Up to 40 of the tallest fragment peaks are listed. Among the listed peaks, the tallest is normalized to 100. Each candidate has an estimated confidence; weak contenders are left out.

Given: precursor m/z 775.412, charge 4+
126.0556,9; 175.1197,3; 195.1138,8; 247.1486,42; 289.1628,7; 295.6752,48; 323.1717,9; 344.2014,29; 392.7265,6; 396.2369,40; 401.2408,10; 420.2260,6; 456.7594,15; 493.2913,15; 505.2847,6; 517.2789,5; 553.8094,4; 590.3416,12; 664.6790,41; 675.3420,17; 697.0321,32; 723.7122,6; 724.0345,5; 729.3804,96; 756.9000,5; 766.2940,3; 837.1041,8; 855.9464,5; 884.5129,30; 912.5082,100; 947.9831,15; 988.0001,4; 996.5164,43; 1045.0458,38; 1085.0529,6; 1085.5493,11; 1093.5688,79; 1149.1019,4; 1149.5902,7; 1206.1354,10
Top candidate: RAPAPPPPQPPPPSPLIPNRTEDKEENR isolated at M+1
Conf.: high, 90%
Modified residues: none | Molecular formula: C136H217N41O42 | Theoretical neutral mass: 3096.6105 Da | Bonds covered: 13 of 27 | Protein: Protein cordon-bleu (COBL, O75128) | Protein's organism: Homo sapiens | Order taken from the database: R1-A4, P13-S14, P15-D23, K24-E26
Interpreted peaks:
- y_1, 175.12
- int PP, 195.11
- b_5^2+, 247.15
- y_2, 289.16
- b_6^2+, 295.68
- int PPQ, 323.17
- b_7^2+, 344.20
- b_8^2+, 392.73
- b_4, 396.24
- int PPPQ, 420.23
- b_9^2+, 456.76
- b_5, 493.29
- b_10^2+, 505.28
- int PPPPQ, 517.28
- b_11^2+, 553.81
- b_6, 590.34
- y_17^3+, 664.68
- y_5, 675.34
- y_18^3+, 697.03
- y_19^3+, 729.38
- y_14^2+, 855.95
- a_9, 884.51
- b_9, 912.51
- y_16^2+, 947.98
- y_17-NH3^2+, 988.00
- y_17^2+, 996.52
- y_18^2+, 1045.05
- y_19-NH3^2+, 1085.05
- y_19-NH3^2+ isotope, 1085.55
- y_19^2+, 1093.57

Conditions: Sampled organism(s): Homo sapiens. Cleavage enzyme: trypsin. Which fragmentation method? HCD.